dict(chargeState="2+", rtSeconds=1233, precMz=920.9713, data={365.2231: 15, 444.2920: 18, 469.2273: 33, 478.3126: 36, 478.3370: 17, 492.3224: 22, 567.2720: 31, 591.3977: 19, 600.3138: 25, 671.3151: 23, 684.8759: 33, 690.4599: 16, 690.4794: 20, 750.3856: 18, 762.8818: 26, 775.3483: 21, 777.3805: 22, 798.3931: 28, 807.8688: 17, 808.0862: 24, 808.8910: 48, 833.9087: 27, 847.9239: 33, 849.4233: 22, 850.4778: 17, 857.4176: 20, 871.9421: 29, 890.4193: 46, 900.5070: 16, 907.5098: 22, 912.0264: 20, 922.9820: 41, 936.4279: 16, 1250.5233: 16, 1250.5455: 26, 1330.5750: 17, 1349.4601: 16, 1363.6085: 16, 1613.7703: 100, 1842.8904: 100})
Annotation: 365.2231 [b3], 478.3126 [b4], 591.3977 [b5], 690.4599 [b6], 798.3931 [b14++], 847.9239 [b15++], 907.5098 [b8], 1250.5455 [y11], 1363.6085 [y12], 1613.7703 [y14]
Best candidate: VKHIIVC[Carbamidomethyl]GHYNC[Carbamidomethyl]GGVK
Certainty: secure
Elemental formula: C80H129N25O21S2
Monoisotopic mass: 1839.9236 Da
Precursor mass error: +2.4 ppm
Matched intensity: 28%
Protein's organism: Chryseobacterium nematophagum
Precursor neutral mass: 1839.928 Da
Residues whose order the peaks leave open: V1-K2, C7-G8, H9-G14

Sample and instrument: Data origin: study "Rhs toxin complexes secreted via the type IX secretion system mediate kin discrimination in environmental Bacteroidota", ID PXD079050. The sample material stems from Chryseobacterium nematophagum. Experimental condition: material: culture supernatant (secreted proteins); time: overnight culture; extract: TCA precipitation. The digest was prepared with trypsin. Which instrument? timsTOF HT.